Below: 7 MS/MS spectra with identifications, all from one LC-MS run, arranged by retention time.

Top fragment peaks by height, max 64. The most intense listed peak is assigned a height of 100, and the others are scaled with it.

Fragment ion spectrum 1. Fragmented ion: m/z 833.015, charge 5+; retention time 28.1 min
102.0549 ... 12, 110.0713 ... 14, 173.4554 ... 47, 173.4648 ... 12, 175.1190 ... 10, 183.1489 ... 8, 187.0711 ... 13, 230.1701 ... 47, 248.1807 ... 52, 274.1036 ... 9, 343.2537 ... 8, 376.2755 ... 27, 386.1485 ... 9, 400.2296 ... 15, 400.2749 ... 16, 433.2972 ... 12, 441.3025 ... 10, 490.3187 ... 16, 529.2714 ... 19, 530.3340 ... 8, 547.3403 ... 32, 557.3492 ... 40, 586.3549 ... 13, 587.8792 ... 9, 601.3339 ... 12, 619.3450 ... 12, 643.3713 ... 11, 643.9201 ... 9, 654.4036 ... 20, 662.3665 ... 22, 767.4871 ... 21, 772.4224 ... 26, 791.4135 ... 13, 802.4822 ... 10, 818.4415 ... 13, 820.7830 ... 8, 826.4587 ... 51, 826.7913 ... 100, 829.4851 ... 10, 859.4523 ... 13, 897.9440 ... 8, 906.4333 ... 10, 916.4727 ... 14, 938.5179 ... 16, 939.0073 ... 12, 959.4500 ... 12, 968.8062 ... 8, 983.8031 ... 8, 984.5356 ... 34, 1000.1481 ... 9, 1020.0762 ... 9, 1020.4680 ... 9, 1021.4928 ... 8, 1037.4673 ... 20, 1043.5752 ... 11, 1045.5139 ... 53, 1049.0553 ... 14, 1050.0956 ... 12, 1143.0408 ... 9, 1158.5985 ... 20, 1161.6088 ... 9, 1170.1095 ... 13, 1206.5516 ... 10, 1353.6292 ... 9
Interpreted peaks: 376.2755 (y(1)+), 490.3187 (y(2)+), 547.3403 (y(3)+), 662.3665 (y(4)+), 791.4135 (y(5)+), 906.4333 (y(6)+), 1020.4680 (y(7)+), 1206.5516 (y(8)+), 1353.6292 (y(9)+), 1037.4673 (y(15)++), 400.2749 (b(2)+), 586.3549 (b(3)+), 643.3713 (b(4)+), 772.4224 (b(5)+), 859.4523 (b(6)+), 916.4727 (b(7)+), 1045.5139 (b(8)+), 1158.5985 (b(9)+), 1043.5752 (b(15)++), 274.1036 (int GES), 386.1485 (int PC(cam)Q), 601.3339 (int C(cam)TK(tmt)-H2O), 619.3450 (int C(cam)TK(tmt)), 102.0549 (imm. E), 110.0713 (imm. H), 230.1701 (intact tag)
Ranked matches: {"(tmt)-AVWGESGELVC(cam)TK(tmt)PIPC(cam)QPTHFWNDEN(deam)GNK(tmt) at M+2": 0.90}
Mods: a TMT 6/10/11-plex tag on the N-terminus, carbamidomethylation on C11, a TMT 6/10/11-plex tag on K13, carbamidomethylation on C17, deamidation on N27 and a TMT 6/10/11-plex tag on K30 | Cleavages seen: 18 of 29

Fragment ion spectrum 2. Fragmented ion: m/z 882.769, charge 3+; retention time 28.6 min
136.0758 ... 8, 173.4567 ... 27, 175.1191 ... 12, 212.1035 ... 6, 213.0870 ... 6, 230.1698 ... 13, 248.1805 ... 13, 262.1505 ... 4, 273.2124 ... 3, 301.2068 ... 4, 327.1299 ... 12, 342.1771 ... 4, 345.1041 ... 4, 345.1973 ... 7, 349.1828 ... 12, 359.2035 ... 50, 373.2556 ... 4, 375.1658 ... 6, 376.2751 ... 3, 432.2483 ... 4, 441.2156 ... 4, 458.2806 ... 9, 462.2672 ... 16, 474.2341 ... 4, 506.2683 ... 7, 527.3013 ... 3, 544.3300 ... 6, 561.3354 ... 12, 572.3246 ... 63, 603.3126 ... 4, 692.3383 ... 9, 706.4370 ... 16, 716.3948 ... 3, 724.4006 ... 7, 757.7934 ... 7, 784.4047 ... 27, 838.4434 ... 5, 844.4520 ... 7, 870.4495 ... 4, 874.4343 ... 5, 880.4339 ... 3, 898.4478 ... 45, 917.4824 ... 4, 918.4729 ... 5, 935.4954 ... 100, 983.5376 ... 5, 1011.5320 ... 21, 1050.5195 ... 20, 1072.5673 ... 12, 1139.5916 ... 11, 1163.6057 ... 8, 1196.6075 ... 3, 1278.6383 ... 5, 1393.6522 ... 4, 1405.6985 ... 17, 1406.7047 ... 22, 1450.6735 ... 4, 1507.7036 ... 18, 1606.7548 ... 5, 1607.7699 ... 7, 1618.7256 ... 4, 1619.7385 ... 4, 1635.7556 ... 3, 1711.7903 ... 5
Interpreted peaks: 175.1191 (y(1)+), 262.1505 (y(2)+), 349.1828 (y(3)+), 462.2672 (y(4)+), 561.3354 (y(5)+), 724.4006 (y(6)+), 838.4434 (y(7)+), 935.4954 (y(8)+), 1050.5195 (y(9)+), 1163.6057 (y(10)+), 1278.6383 (y(11)+), 1393.6522 (y(12)+), 1450.6735 (y(13)+), 1507.7036 (y(14)+), 1635.7556 (y(15)+), 345.1973 (b(1)+), 458.2806 (b(2)+), 572.3246 (b(3)+), 784.4047 (b(5)+), 898.4478 (b(6)+), 1011.5320 (b(7)+), 1139.5916 (b(8)+), 1196.6075 (b(9)+), 1711.7903 (b(14)+), 917.4824 (y(8)-H2O+), 918.4729 (y(8)-NH3+), 1618.7256 (y(15)-NH3+), 880.4339 (b(6)-H2O+), 544.3300 (a(3)+), 870.4495 (a(6)+), 983.5376 (a(7)+), 212.1035 (int NP), 213.0870 (int PD), 327.1299 (int NPD), 345.1041 (int GGDD), 375.1658 (int PNY), 474.2341 (int PNYV), 136.0758 (imm. Y), 230.1698 (intact tag), 1619.7385 (y(15)-NH3+ isotope)
Ranked matches: {"(tmt)-DLNPDNLQGGDDLDPNYVLSSR": 0.99}
Mods: a TMT 6/10/11-plex tag on the N-terminus | Cleavages seen: 20 of 21

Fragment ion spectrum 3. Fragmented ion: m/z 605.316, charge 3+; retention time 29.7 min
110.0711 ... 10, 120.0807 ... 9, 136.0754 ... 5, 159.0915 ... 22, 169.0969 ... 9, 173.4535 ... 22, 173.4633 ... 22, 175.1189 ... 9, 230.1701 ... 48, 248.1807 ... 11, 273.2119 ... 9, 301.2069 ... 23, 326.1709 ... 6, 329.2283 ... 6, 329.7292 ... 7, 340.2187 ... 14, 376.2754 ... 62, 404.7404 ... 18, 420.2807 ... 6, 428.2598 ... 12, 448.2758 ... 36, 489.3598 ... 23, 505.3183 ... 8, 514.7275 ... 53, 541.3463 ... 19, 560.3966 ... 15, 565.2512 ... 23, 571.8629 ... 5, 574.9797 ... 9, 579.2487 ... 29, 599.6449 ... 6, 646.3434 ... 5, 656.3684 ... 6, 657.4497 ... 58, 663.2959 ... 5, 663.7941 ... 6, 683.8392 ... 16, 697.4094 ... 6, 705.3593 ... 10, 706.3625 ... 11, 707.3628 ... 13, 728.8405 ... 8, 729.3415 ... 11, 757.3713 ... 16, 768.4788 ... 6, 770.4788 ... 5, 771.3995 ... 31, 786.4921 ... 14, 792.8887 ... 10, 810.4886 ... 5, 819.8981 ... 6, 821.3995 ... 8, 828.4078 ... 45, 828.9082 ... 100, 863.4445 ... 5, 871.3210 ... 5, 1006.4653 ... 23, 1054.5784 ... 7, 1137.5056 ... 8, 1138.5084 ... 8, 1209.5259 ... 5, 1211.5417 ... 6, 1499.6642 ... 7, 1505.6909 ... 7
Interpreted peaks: 376.2754 (y(1)+), 489.3598 (y(2)+), 560.3966 (y(3)+), 657.4497 (y(4)+), 329.2283 (y(4)++), 786.4921 (y(5)+), 683.8392 (y(9)++), 757.3713 (y(10)++), 301.2069 (b(1)+), 448.2758 (b(2)+), 705.3593 (b(4)+), 768.4788 (y(5)-H2O+), 273.2119 (a(1)+), 420.2807 (a(2)+), 599.6449 (p-NH3+++), 120.0807 (imm. F), 159.0915 (imm. W), 230.1701 (intact tag)
Ranked matches: {"(tmt)-AFPC(cam)WDEPAIK(tmt) and a sodium ion in place of a proton (+21.982 Da), position not fixed by the fragments": 0.90}

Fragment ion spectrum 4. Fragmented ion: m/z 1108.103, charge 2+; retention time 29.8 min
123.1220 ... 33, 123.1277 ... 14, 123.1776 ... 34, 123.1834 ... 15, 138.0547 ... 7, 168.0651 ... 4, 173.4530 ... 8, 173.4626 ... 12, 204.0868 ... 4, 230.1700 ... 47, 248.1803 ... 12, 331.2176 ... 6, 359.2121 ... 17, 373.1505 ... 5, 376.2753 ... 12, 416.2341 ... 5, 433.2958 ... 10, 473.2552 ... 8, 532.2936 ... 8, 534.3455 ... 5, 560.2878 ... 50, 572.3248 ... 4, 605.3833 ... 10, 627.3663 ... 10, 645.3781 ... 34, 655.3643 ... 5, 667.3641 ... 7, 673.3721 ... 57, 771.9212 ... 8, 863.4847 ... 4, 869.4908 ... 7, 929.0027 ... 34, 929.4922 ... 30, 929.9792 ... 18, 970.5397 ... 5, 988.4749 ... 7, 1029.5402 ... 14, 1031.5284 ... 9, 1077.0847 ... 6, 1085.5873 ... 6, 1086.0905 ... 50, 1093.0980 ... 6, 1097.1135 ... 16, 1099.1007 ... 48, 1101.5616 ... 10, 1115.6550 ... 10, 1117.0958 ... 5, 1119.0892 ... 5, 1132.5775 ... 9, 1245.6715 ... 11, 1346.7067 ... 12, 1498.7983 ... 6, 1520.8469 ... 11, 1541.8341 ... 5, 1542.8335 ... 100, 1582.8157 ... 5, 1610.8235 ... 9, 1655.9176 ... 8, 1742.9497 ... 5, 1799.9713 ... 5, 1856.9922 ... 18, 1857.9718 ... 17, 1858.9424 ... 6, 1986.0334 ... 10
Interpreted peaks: 376.2753 (y(1)+), 433.2958 (y(2)+), 534.3455 (y(3)+), 605.3833 (y(4)+), 1031.5284 (y(7)+), 1132.5775 (y(8)+), 1245.6715 (y(9)+), 1346.7067 (y(10)+), 1542.8335 (y(12)+), 771.9212 (y(12)++), 1655.9176 (y(13)+), 1742.9497 (y(14)+), 1799.9713 (y(15)+), 1856.9922 (y(16)+), 929.0027 (y(16)++), 359.2121 (b(1)+), 416.2341 (b(2)+), 473.2552 (b(3)+), 560.2878 (b(4)+), 673.3721 (b(5)+), 869.4908 (b(7)+), 970.5397 (b(8)+), 1610.8235 (b(13)+), 655.3643 (b(5)-H2O+), 331.2176 (a(1)+), 532.2936 (a(4)+), 645.3781 (a(5)+), 1099.1007 (p-H2O++), 230.1700 (intact tag)
Ranked matches: {"(tmt)-EGGSIPVTLTFQEATGK(tmt) and a sodium ion in place of a proton (+21.982 Da), position not fixed by the fragments": 0.90}

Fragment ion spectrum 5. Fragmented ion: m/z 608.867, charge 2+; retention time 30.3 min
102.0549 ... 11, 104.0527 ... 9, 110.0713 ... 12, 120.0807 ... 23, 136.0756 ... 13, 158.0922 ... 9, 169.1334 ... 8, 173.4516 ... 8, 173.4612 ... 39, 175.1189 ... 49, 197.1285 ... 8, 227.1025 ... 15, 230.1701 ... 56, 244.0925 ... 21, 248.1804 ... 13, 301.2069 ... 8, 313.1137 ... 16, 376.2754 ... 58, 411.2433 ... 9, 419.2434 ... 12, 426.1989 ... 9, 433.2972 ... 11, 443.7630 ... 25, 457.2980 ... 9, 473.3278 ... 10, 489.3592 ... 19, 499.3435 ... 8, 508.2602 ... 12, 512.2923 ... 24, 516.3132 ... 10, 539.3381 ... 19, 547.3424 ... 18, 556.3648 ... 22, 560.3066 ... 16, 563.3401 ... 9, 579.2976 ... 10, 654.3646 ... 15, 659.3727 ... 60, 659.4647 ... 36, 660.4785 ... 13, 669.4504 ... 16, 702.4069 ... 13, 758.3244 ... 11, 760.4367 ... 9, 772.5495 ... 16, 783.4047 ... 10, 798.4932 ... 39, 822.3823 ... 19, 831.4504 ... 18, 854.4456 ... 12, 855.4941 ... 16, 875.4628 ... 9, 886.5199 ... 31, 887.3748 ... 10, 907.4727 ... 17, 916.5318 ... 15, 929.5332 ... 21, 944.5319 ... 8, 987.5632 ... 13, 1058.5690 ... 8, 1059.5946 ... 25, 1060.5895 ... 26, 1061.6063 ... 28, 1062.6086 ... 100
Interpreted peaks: 175.1189 (y(1)+), 419.2434 (y(3)+), 760.4367 (y(6)+), 916.5318 (y(8)+), 301.2069 (b(1)+), 457.2980 (b(3)+), 556.3648 (b(4)+), 669.4504 (b(5)+), 798.4932 (b(6)+), 929.5332 (b(7)+), 158.0922 (y(1)-NH3+), 102.0549 (imm. E), 104.0527 (imm. M), 230.1701 (intact tag)
Ranked matches: {"(tmt)-AGVVLEMIR": 0.99}
Mods: a TMT 6/10/11-plex tag on the N-terminus | Cleavages seen: 7 of 8

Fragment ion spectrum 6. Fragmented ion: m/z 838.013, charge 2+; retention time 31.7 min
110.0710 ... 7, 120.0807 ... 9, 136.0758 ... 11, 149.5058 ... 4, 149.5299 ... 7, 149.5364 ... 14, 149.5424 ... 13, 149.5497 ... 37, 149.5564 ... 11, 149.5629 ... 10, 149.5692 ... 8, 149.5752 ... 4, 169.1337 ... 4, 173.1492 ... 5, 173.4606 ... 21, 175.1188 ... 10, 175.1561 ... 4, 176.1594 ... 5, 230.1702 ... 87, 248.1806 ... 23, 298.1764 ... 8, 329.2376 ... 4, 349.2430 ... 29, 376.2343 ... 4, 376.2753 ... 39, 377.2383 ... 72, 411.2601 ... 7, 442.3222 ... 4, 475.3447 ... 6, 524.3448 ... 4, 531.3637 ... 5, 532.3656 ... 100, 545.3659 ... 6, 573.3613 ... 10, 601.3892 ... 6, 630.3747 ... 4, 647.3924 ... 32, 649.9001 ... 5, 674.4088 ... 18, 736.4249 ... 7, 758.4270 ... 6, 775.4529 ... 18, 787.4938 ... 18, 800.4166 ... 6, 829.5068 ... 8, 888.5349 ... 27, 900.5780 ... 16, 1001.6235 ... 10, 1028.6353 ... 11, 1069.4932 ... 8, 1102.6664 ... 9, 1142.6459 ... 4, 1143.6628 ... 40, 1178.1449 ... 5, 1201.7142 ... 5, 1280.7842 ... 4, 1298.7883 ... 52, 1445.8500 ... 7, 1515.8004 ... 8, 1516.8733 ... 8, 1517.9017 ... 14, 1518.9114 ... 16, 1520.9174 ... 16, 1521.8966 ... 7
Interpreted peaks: 376.2753 (y(1)+), 475.3447 (y(2)+), 532.3656 (y(3)+), 647.3924 (y(4)+), 775.4529 (y(5)+), 888.5349 (y(6)+), 1001.6235 (y(7)+), 1102.6664 (y(8)+), 1298.7883 (y(10)+), 649.9001 (y(10)++), 377.2383 (b(1)+), 573.3613 (b(3)+), 674.4088 (b(4)+), 787.4938 (b(5)+), 900.5780 (b(6)+), 1028.6353 (b(7)+), 1143.6628 (b(8)+), 758.4270 (y(5)-NH3+), 1280.7842 (y(10)-H2O+), 349.2430 (a(1)+), 545.3659 (a(3)+), 829.5068 (p-NH3++), 298.1764 (int PVT), 411.2601 (int PVTI), 524.3448 (int PVTIL), 120.0807 (imm. F), 230.1702 (intact tag)
Ranked matches: {"(tmt)-FPVTILQN(deam)GVK(tmt)": 0.99}
Mods: a TMT 6/10/11-plex tag on the N-terminus, deamidation on N8 and a TMT 6/10/11-plex tag on K11 | Cleavages seen: 9 of 10

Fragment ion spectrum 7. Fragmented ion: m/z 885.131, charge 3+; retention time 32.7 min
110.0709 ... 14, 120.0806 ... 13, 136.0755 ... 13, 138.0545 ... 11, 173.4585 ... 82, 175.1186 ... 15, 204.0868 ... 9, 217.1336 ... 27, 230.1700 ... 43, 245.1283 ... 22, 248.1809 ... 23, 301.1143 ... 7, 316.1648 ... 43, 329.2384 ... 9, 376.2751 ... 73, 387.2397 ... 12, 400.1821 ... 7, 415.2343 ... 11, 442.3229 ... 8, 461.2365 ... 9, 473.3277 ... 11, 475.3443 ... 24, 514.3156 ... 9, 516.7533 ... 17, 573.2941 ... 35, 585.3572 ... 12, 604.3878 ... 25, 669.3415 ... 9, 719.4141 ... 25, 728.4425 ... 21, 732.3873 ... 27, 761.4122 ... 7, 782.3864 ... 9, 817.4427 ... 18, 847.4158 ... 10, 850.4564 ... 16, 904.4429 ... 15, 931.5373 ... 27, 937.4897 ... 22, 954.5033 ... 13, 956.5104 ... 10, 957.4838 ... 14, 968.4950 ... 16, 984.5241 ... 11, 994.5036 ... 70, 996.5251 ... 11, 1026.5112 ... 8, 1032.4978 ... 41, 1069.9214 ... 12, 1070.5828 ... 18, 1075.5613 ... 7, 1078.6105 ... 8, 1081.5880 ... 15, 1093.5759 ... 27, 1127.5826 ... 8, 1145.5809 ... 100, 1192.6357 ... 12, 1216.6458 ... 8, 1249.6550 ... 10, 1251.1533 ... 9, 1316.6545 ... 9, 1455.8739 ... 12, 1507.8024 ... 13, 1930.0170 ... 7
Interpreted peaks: 376.2751 (y(1)+), 475.3443 (y(2)+), 604.3878 (y(3)+), 719.4141 (y(4)+), 850.4564 (y(5)+), 937.4897 (y(6)+), 994.5036 (y(7)+), 1093.5759 (y(8)+), 1192.6357 (y(9)+), 1507.8024 (y(12)+), 329.2384 (b(1)+), 514.3156 (b(3)+), 585.3572 (b(4)+), 732.3873 (b(5)+), 847.4158 (b(6)+), 904.4429 (b(7)+), 1032.4978 (b(8)+), 1145.5809 (b(9)+), 1075.5613 (y(8)-H2O+), 968.4950 (b(8)-CH4SO+), 1081.5880 (b(9)-CH4SO+), 1127.5826 (b(9)-H2O+), 217.1336 (int PF-CO), 245.1283 (int PF), 301.1143 (int N(deam)GQ), 316.1648 (int PFA), 415.2343 (int PFAV), 120.0806 (imm. F), 230.1700 (intact tag)
Ranked matches: {"(tmt)-VNAAM(ox)N(deam)GQLPFAVVGSMDEVK(tmt) at M+1": 0.90}
Mods: a TMT 6/10/11-plex tag on the N-terminus, oxidation on M5, deamidation on N6 and a TMT 6/10/11-plex tag on K21 | Cleavages seen: 17 of 20

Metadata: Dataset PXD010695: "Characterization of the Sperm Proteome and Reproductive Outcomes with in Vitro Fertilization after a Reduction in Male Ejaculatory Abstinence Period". Sample from Homo sapiens. Conditions of this sample: material: sperm from semen; clinical group: normal. Enzyme: trypsin. Instrument used: Orbitrap Fusion. Fragmentation used: HCD.